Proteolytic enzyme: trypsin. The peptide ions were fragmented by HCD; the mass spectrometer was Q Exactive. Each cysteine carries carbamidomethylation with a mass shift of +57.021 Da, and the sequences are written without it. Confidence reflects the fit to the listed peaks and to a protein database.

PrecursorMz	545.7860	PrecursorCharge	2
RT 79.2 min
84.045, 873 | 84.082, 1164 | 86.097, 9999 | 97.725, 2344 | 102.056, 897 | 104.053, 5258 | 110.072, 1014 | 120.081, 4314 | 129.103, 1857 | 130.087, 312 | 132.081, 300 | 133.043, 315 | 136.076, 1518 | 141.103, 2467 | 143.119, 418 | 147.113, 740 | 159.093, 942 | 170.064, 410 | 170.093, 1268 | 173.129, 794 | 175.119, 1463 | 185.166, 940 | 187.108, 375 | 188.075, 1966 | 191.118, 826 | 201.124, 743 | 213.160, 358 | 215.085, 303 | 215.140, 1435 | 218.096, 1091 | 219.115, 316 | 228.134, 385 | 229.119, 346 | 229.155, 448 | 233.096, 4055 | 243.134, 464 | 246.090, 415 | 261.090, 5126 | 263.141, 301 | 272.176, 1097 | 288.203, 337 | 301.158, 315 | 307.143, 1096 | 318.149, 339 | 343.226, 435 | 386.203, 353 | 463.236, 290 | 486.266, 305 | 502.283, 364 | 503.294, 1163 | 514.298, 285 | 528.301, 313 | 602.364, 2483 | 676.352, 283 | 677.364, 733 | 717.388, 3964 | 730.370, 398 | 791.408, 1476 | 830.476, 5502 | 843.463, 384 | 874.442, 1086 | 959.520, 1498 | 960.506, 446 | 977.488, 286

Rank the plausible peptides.
MEIDVNTIR
Chance of being right: 99%

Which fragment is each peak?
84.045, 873 E-H2O immonium | 84.082, 1164 none | 86.097, 9999 L/I immonium | 97.725, 2344 none | 102.056, 897 E immonium | 104.053, 5258 M immonium | 110.072, 1014 none | 120.081, 4314 none | 129.103, 1857 none | 130.087, 312 none | 132.081, 300 none | 133.043, 315 none | 136.076, 1518 none | 141.103, 2467 none | 143.119, 418 none | 147.113, 740 none | 159.093, 942 none | 170.064, 410 none | 170.093, 1268 none | 173.129, 794 none | 175.119, 1463 y1 | 185.166, 940 none | 187.108, 375 none | 188.075, 1966 none | 191.118, 826 none | 201.124, 743 int. ID-CO | 213.160, 358 none | 215.085, 303 none | 215.140, 1435 int. TI | 218.096, 1091 none | 219.115, 316 none | 228.134, 385 none | 229.119, 346 int. ID | 229.155, 448 none | 233.096, 4055 a2 | 243.134, 464 int. EI | 246.090, 415 none | 261.090, 5126 b2 | 263.141, 301 none | 272.176, 1097 none | 288.203, 337 y2 | 301.158, 315 none | 307.143, 1096 none | 318.149, 339 none | 343.226, 435 none | 386.203, 353 none | 463.236, 290 none | 486.266, 305 y4-NH3 | 502.283, 364 none | 503.294, 1163 y4 | 514.298, 285 none | 528.301, 313 none | 602.364, 2483 y5 | 676.352, 283 none | 677.364, 733 none | 717.388, 3964 y6 | 730.370, 398 none | 791.408, 1476 none | 830.476, 5502 y7 | 843.463, 384 none | 874.442, 1086 none | 959.520, 1498 y8 | 960.506, 446 none | 977.488, 286 none

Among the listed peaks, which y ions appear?
y1, y2, y4, y5, y6, y7 and y8.

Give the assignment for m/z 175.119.
The peak at m/z 175.119 is assigned to y1, which represents the last residue (R), charge 1+.

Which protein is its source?
Uncharacterized protein (NEMVEDRAFT_v1g204742, A7S046), residues 1189 to 1197.

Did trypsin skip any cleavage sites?
No, none.